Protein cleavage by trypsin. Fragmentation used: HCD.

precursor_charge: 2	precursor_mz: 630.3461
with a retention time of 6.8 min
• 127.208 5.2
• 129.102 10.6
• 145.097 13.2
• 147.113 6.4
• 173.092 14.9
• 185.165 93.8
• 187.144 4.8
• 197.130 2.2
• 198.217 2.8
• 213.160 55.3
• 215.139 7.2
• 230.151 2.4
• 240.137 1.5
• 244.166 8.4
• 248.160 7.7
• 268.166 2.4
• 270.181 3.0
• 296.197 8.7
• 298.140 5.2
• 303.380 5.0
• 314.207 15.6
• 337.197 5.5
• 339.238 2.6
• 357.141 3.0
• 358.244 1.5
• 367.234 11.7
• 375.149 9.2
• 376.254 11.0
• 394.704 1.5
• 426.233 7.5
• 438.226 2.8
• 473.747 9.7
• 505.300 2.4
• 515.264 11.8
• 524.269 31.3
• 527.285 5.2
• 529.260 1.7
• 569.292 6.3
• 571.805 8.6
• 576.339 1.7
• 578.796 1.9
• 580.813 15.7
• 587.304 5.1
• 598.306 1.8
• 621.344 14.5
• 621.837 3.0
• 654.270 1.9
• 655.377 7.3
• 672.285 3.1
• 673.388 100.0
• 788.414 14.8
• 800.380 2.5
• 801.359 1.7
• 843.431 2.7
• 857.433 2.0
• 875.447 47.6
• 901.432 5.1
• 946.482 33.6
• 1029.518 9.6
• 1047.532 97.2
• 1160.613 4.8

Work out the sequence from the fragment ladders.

The precursor m/z of 630.3461 at charge 2+ translates to a neutral mass of 1258.678 Da.

y-ion ladder, read starting at the C-terminus, from H2O plus a proton (19.018):
y1 147.113: +128.095 = K
y2 248.160: +101.047 = T
y3 376.254: +128.094 = K
y4 505.300: +129.046 = E
y5 576.339: +71.039 = A
y6 673.388: +97.049 = P
y7 788.414: +115.026 = D
y8 875.447: +87.033 = S
y9 946.482: +71.035 = A
y10 1047.532: +101.050 = T
y11 1160.613: +113.081 = L/I
The gap from the last y ion to the whole peptide (MH+) is 99.07, which corresponds to V

b ladder, starting at 1.007 for a proton, read from the N-terminus:
b2 213.160: +212.153 = possibly L/I + V
b3 314.207: +101.047 = T
b? 587.304: +273.097 = possibly C(+57.02) + L/I, or S + W

Peptide match VLTASDPAEKTK; calc. mass 1258.677 Da. These steps cannot tell L from I.

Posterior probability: 0.99
Marked peaks:
m/z 147.11: y1 +K
m/z 248.16: y2 +T
m/z 376.25: y3 +K
m/z 505.30: y4 +E
m/z 576.34: y5 +A
m/z 673.39: y6 +P
m/z 337.20: y6++
m/z 788.41: y7 +D
m/z 875.45: y8 +S
m/z 438.23: y8++
m/z 946.48: y9 +A
m/z 473.75: y9++
m/z 1047.53: y10 +T
m/z 524.27: y10++
m/z 1160.61: y11 +L
m/z 580.81: y11++
m/z 213.16: b2 +VL
m/z 314.21: b3 +T
m/z 587.30: b6 +ASD
m/z 129.10: y1-H2O
m/z 230.15: y2-H2O
m/z 358.24: y3-H2O
m/z 655.38: y6-H2O
m/z 857.43: y8-H2O
m/z 1029.52: y10-H2O
m/z 515.26: y10-H2O++
m/z 571.81: y11-H2O++
m/z 296.20: b3-H2O
m/z 367.23: b4-H2O
m/z 569.29: b6-H2O
m/z 185.17: a2
m/z 621.34: p-H2O++
m/z 621.84: p-NH3++
m/z 145.10: int. TA-CO
m/z 173.09: int. TA
m/z 187.14: int. LT-CO
m/z 197.13: int. LT-H2O
m/z 215.14: int. LT
m/z 298.14: int. PAE
m/z 375.15: int. TASD
m/z 426.23: int. PAEK
m/z 527.29: int. PAEKT